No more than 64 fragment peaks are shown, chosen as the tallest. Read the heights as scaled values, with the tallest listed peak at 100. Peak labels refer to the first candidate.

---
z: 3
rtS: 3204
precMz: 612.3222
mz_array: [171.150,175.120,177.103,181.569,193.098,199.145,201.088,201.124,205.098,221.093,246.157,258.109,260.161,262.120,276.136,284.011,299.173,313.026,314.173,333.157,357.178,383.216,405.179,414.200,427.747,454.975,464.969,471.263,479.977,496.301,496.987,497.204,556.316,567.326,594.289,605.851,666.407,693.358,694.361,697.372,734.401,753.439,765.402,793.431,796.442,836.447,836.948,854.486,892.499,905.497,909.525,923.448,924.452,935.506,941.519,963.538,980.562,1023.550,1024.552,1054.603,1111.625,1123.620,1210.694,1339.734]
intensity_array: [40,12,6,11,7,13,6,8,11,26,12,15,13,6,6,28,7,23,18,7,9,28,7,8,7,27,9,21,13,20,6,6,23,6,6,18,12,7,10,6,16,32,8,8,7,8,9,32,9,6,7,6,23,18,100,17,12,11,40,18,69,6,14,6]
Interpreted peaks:
- y8, 941.519
- y10, 1111.625
- y6, 753.439
- y7, 854.486
- y3, 383.216
- b2, 221.093
- y10++, 556.316
- y8++, 471.263
- y4, 496.301
- y9, 1054.603
- y11++, 605.851
- y14++, 734.401
- int. GAE, 258.109
- y11, 1210.694
- y5, 666.407
- y2, 246.157
- y1, 175.120
- int. GF, 205.098
- y16++ isotope, 836.948
- int. GAEV, 357.178
- y16++, 836.447
- int. IS, 201.124
- a2, 193.098
- y7++, 427.747
- int. FGAE, 405.179
- int. GFGA, 333.157
- int. GFG, 262.120
- int. FGA, 276.136
- int. GF-CO, 177.103
- y12, 1339.734
- y13-NH3++, 697.372
- int. AE, 201.088
Candidates, best first:
* YGFGAEVGISTSK(+42.01)IHAR (confidence 99%)
Mods: acetylation on K13
Molecular formula: C82H127N23O25
Error: +4.0 ppm
Matched intensity: 57%
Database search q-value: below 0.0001
Organism: Saccharomyces cerevisiae
Neutral mass: 1833.945 Da
Residues whose order the peaks leave open: G4-A5

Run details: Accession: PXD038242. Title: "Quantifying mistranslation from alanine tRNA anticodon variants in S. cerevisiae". Origin (species): Saccharomyces cerevisiae. Sample conditions: material: cells; medium: medium lacking leucine and uracil. Proteins were cut into peptides with trypsin. Spectra were acquired by HCD fragmentation; the instrument was Orbitrap Eclipse.